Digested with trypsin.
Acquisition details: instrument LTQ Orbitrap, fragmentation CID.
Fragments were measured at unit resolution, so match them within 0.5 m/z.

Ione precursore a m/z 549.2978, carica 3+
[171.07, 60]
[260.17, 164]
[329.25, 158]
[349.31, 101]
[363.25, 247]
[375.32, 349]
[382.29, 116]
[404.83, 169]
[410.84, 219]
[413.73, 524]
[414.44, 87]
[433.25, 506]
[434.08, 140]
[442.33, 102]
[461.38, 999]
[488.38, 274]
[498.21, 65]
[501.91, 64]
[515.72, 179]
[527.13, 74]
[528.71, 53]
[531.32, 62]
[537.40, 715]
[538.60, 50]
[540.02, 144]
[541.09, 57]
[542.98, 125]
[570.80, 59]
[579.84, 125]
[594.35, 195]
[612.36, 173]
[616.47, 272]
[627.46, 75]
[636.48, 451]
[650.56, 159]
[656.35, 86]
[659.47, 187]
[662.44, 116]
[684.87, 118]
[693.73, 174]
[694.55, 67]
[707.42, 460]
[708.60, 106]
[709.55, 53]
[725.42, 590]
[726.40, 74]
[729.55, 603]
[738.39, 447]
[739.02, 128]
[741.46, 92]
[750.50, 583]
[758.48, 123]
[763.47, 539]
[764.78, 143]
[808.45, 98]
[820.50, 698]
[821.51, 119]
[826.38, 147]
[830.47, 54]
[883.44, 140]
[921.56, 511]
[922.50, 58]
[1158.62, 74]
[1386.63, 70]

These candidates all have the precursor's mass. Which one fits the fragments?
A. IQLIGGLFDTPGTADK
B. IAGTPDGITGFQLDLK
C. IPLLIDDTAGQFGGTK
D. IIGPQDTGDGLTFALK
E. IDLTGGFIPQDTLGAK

Answer: B

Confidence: secure, 99%
Labelled peaks:
260.17 → y2
363.25 → b8^2
375.32 → y3
382.29 → y6^2
404.83 → b9-18^2
410.84 → y7^2
413.73 → b9^2
433.25 → b10-18^2
442.33 → b10^2
461.38 → y8^2
488.38 → y4
515.72 → b11^2
537.40 → b6-18 or y10-18^2
570.80 → b12-18^2
579.84 → b12^2
594.35 → b7-18
612.36 → b7
616.47 → y5
627.46 → b13-18^2
636.48 → b13^2
684.87 → b14-18^2
707.42 → b8-18
708.60 → b8-18 iso1
725.42 → b8
726.40 → b8 iso1
741.46 → b15-18^2
750.50 → b15^2
763.47 → y6
808.45 → b9-18
820.50 → y7
821.51 → y7 iso1
826.38 → b9
883.44 → b10
921.56 → y8
922.50 → y8 iso1
1158.62 → b12